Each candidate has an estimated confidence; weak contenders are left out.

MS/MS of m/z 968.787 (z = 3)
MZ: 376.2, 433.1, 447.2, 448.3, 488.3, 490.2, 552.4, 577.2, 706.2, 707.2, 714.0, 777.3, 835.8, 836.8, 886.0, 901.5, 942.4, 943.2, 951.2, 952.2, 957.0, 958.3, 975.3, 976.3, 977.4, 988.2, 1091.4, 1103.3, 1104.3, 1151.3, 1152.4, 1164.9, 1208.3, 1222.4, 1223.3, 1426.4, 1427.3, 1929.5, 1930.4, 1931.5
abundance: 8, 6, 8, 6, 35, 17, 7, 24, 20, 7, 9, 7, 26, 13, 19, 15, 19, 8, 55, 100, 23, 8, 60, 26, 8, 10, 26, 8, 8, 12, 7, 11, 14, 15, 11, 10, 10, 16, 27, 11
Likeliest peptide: [TMT6plex]-FYFN[Deamidated]GEYAGFDEMQPTAESGGK[TMT6plex] 90%
Formula: C126[13C]8H188N26[15N]2O42S | Share of listed intensity explained: 55% | Protein's organism: Mus musculus | Measured neutral mass: 2903.339 Da | Residues whose order the peaks leave open: F1-E6, G9-F10, D11-E12, P15-T16
Fragment annotation: 975.3 y8, 488.3 y8²⁺, 976.3 y8 M+1, 1091.4 b17-NH3²⁺ or b17-H2O²⁺, 835.8 b12²⁺, 577.2 y4, 706.2 y5, 490.2 y3, 901.5 b13²⁺, 1222.4 b8, 1208.3 b19²⁺, 1151.3 b7, 1223.3 b8 M+1, 1164.9 b18²⁺, 988.2 b6, 1426.4 b10, 1427.3 b10 M+1, 376.2 y1, 1103.3 y9, 958.3 y8-NH3, 777.3 y6, 552.4 y9²⁺, 1152.4 b7 M+1, 707.2 y5 M+1, 433.1 y2

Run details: Origin (species): Mus musculus. enzyme=trypsin. Fragmentation: CID. Fragment tolerance: 0.5 m/z.